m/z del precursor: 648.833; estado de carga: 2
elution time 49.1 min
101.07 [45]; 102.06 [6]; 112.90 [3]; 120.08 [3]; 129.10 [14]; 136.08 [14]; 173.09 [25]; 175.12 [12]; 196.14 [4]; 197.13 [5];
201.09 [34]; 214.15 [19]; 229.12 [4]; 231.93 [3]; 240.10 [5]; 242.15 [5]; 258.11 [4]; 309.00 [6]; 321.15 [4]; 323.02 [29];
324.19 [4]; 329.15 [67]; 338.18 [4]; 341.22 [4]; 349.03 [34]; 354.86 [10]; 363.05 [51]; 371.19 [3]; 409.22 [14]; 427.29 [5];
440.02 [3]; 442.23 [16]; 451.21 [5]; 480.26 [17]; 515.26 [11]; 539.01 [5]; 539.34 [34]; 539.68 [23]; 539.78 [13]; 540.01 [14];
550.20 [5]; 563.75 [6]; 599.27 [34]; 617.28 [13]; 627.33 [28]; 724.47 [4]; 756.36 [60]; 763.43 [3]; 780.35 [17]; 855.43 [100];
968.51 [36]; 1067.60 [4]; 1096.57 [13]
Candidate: AEQIVEFAAYR
Reliability: 0.99
Lower-ranked matches: none in contention
Modifications: none; Calculated mass: 1295.6510 Da; Share of listed intensity explained: 61%; Bond coverage: 9 of 10; Protein match: Nucleolar protein 58 (NOP58, Q12499); Location: 259-269; Taxon: Saccharomyces cerevisiae; Order taken from the database: A1-E2
Explained peaks:
ion	m/z
y7	855.43
b3	329.15
y6	756.36
immonium Q	101.07
y8	968.51
b2	201.09
y5	627.33
a2	173.09
int. QI-CO	214.15
y4	480.26
b4	442.23
immonium Y	136.08
y3	409.22
y9-H2O++	539.78
y9	1096.57
y1	175.12
immonium E	102.06
int. QI	242.15
int. EQ-H2O	240.10
int. VE	229.12
int. EQ	258.11
y2-NH3	321.15
int. QIV	341.22
y2	338.18
int. EQI	371.19
immonium F	120.08

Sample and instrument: Sample source (organism): Saccharomyces cerevisiae. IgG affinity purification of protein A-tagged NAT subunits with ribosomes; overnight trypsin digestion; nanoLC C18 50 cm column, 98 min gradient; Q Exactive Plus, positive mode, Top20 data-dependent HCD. The sample: strain: BY4741; material: cells; genotype: NAT3-protein A tagged; treatment: bait Nat3p (NatB); extract: IgG affinity purification of translating ribosomes (sel-TRAP). Protein digestion was performed with trypsin. Fragmentation mode: HCD.